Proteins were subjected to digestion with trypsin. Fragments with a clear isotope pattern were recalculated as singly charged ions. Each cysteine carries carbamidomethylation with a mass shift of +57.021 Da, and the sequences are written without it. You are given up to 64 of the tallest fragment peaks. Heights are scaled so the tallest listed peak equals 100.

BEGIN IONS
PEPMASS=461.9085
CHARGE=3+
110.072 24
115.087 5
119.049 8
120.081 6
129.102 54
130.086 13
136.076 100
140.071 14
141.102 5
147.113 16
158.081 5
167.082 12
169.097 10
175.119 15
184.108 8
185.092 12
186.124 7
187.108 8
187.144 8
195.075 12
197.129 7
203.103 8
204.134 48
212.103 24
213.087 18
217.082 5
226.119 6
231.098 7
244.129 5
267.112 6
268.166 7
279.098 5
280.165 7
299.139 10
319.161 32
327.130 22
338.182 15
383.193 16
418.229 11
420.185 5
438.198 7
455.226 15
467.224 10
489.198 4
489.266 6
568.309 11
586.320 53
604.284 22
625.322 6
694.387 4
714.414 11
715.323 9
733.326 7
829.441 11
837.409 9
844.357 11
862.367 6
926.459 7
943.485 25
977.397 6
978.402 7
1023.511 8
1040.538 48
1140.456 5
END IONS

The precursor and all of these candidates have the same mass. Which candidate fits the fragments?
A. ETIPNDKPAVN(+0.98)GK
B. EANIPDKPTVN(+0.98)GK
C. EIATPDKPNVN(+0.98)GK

Answer: A (ETIPNDKPAVN(+0.98)GK). Matching the b and y ions to the spectrum gives 11 for A, 4 for B and 4 for C.

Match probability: 0.99
Peaks accounted for:
y1-H2O 129.102
y6 586.320
y2 204.134
y10 1040.538
y3 319.161
y9 943.485
internal PND 327.130
b2-H2O 213.087
y1 147.113
internal PAVN(+0.98) 383.193
internal PNDK 455.226
y1-NH3 130.086
y8 829.441
y4 418.229
y11-H2O 2+ 568.309
y7 714.414
y10-NH3 1023.511
a2 203.103
y2-NH3 187.108
y9-NH3 926.459
y2-H2O 186.124
internal PAV 268.166
b2 231.098
y5 489.266